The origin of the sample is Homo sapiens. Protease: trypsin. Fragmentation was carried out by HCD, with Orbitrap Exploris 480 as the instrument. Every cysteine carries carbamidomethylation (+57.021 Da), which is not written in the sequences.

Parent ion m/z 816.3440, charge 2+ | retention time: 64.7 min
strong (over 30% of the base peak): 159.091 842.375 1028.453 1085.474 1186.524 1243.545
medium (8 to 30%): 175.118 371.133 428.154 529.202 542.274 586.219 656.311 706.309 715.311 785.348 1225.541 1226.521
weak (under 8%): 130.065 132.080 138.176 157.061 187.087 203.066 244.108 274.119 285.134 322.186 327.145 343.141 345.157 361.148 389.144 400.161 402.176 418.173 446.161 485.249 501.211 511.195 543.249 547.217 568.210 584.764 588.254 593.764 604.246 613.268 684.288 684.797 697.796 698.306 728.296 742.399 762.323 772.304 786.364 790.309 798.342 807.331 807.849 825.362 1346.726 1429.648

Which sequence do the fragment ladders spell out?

The precursor is at m/z 816.3440, its charge is 2+, and its neutral mass is 1630.673 Da.

Reading the y ions from the C-terminus, with water plus a proton (19.018) as the start:
y1 175.118: +156.100 = R
y2 322.186: +147.068 = F
y3 485.249: +163.063 = Y
y4 542.274: +57.025 = G
y5 656.311: +114.037 = N
y6 785.348: +129.037 = E
y7 842.375: +57.027 = G
y8 1028.453: +186.078 = W
y9 1085.474: +57.021 = G
y10 1186.524: +101.050 = T
y11 1243.545: +57.021 = G
From the last y ion to the intact peptide (MH+): 388.14 = residues not identified by this step

b ladder from the N-terminus, baseline proton = 1.007:
b2 203.066: +202.059 = a gap consistent with A + M, or D + S
b3 389.144: +186.078 = W
b4 446.161: +57.017 = G
b5 547.217: +101.056 = T
b7 790.309: +243.092 = a gap consistent with D + Q, or E + N, or G + W

Sequence with mass gaps: (202.059 Da)WGTGWGENGYFR.

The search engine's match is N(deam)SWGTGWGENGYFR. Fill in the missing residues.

N(deam)S accounts for the 202.059 gap (calc. 202.059).
Peptide mass: 1630.680 Da (calculated).

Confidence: near certain
Peak annotations:
159.091 immonium W
175.118 y1
203.066 b2
244.108 internal-WG
274.119 internal-SW
322.186 y2
327.145 internal-WGT-H2O
345.157 internal-WGT
361.148 a3
371.133 b3-H2O
389.144 b3
402.176 internal-WGTG
418.173 a4
428.154 b4-H2O
446.161 b4
485.249 y3
529.202 b5-H2O
542.274 y4
543.249 y9 2+
547.217 b5
584.764 y10-H2O 2+
586.219 b6-H2O
593.764 y10 2+
613.268 y11-H2O 2+
656.311 y5
706.309 y12-H2O 2+
715.311 y12 2+
762.323 a7
772.304 b7-H2O
785.348 y6
790.309 b7
807.331 precursor-H2O 2+
825.362 y7-NH3
842.375 y7
1028.453 y8
1085.474 y9
1186.524 y10
1225.541 y11-H2O
1226.521 y11-NH3
1243.545 y11